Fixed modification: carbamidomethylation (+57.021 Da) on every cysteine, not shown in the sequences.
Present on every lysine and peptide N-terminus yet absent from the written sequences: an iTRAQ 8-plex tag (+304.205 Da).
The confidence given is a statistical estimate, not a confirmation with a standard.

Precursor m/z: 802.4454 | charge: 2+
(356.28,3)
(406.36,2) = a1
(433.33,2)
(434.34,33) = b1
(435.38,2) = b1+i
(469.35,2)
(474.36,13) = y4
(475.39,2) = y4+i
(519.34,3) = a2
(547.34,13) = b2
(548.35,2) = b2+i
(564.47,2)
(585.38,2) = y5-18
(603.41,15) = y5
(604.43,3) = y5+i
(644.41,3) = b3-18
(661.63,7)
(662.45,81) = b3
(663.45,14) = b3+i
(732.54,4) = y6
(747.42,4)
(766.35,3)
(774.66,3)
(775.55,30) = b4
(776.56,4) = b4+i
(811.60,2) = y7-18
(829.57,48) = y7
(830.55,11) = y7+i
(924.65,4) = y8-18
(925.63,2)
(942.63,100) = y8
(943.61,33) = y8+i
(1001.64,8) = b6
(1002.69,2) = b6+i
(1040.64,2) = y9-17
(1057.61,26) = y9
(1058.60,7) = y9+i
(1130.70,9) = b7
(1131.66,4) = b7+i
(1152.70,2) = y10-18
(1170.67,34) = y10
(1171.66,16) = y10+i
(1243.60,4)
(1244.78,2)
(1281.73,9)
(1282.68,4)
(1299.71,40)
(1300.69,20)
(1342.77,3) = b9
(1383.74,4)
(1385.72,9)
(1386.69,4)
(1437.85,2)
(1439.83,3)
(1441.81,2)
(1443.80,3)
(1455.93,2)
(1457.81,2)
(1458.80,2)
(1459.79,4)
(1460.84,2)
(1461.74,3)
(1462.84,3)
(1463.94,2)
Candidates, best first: {"ELDLPEELVSR": 0.99}
Modified residues: only the fixed ones | Formula: C63[13C]7H118N17[15N]O24 | Theoretical neutral mass: 1602.8772 Da | Intensity explained: 77% | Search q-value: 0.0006 | Source protein: GMP synthase [glutamine-hydrolyzing] (Gmps, Q4V7C6) | Residues: 425-435

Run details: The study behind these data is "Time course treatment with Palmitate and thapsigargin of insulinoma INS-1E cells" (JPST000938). Sample from Rattus rattus. Experimental condition: material: INS-1E insulinoma cells; strain: INS-1E. Proteins were proteolysed with trypsin. How were the spectra acquired? On LTQ Orbitrap Velos, using CID. Fragment masses are of low resolution, good to about 0.5 m/z.